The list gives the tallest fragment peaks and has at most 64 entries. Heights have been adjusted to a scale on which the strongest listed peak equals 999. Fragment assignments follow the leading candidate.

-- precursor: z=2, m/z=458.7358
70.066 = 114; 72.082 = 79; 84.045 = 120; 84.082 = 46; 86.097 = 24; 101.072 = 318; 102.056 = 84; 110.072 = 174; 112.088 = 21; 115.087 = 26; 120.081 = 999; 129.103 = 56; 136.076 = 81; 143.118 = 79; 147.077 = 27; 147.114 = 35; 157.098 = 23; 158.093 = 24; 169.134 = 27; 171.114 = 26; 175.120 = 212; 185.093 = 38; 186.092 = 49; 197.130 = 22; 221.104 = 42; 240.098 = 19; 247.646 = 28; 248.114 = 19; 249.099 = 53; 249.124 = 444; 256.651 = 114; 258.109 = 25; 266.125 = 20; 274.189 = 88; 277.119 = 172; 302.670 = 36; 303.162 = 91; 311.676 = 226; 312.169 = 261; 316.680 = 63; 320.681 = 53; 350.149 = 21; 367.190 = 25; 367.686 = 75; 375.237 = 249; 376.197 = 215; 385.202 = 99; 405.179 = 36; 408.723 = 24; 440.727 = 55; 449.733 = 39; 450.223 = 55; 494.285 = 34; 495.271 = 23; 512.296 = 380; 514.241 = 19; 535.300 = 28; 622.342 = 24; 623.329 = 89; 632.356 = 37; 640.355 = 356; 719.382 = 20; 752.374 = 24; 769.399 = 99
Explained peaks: y1 +R = 175.120, y2 +V = 274.189, y3 +T = 375.237, y4 +H = 512.296, y4(2+) = 256.651, y5 +Q = 640.355, y5(2+) = 320.681, y6 +E = 769.399, y6(2+) = 385.202, b2 +FE = 277.119, b3 +Q = 405.179, y1-NH3 = 158.093, y4-H2O = 494.285, y4-NH3 = 495.271, y4-H2O(2+) = 247.646, y5-H2O = 622.342, y5-NH3 = 623.329, y5-H2O(2+) = 311.676, y5-NH3(2+) = 312.169, y6-NH3 = 752.374, y6-H2O(2+) = 376.197, a2 = 249.124, p-H2O(2+) = 449.733, p-NH3(2+) = 450.223, internal-EQ-H2O = 240.098, internal-EQ = 258.109, internal-QH = 266.125, imm. V = 72.082, imm. E-H2O = 84.045, imm. Q = 101.072, imm. E = 102.056, imm. H = 110.072, imm. R-NH3 = 112.088, imm. F = 120.081
Putative peptide: FEQHTVR - 99%
Modified residues: none
Formula: C40H61N13O12
Calculated monoisotopic mass: 915.4563 Da
Error: +0.9 ppm
Cleavages seen: 6 of 6
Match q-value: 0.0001
Protein: Mitofusin-2 (Mfn2, Q80U63)
Residues: 358-364
Measured neutral mass: 915.457 Da

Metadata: Species: Mus musculus. Proximity labelling study identifying proteins near mitofusin 2: biotinylated proteins from mouse B16F10 melanoma cells stably expressing TurboID-MFN2 were enriched on streptavidin beads and analysed by proteomics. Streptavidin bead pull-down of biotinylated proteins from TurboID-MFN2 expressing cells; LC-MS/MS on Q Exactive. The sample: strain: B16F10; material: cells; genotype: stable expression of TurboID-MFN2; extract: streptavidin pull-down of biotinylated proteins. enzyme=trypsin. Mass spectrometer Q Exactive, fragmentation HCD.